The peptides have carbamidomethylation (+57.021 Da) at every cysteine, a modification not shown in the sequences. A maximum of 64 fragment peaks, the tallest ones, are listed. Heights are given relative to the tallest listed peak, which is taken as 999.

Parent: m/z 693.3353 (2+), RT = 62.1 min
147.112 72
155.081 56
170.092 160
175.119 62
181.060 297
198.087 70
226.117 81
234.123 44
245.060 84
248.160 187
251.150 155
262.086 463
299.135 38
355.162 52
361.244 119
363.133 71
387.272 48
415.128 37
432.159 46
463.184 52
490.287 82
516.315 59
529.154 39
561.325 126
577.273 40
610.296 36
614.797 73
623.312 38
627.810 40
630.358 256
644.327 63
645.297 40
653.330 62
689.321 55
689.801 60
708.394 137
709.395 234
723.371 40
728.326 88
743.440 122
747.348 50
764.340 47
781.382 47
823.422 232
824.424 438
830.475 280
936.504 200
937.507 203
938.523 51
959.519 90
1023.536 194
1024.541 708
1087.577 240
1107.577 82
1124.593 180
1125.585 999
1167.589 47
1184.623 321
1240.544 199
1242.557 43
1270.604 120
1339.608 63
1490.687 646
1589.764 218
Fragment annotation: 147.112: y1 | 198.087: b2-CH4SO | 245.060: b2-NH3 | 248.160: y2 | 262.086: b2 | 299.135: b3-CH4SO | 361.244: y3 | 363.133: b3 | 432.159: b4-H2O | 463.184: internal DFAE | 490.287: y4 | 561.325: y5 | 708.394: y6 | 823.422: y7 | 936.504: y8 | 937.507: y8 13C | 1023.536: y9 | 1124.593: y10
Call: NM(ox)TSLDFAEITK
Confidence: 99%
Modified residues: oxidation on M2
Molecular formula: C59H96N14O22S
Calculated monoisotopic mass: 1384.6544 Da
Precursor error: +1.2 ppm
Matched intensity: 27%
Bond coverage: 10 of 11
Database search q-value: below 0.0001
Organism: Staphylococcus aureus

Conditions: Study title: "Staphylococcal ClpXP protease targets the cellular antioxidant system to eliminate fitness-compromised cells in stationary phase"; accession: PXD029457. Origin (species): Staphylococcus aureus. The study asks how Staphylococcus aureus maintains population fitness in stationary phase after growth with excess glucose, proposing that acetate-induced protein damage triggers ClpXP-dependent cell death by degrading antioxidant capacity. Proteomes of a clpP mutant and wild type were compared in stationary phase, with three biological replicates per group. The peptides result from digestion with trypsin. The instrument used was Orbitrap Fusion Lumos.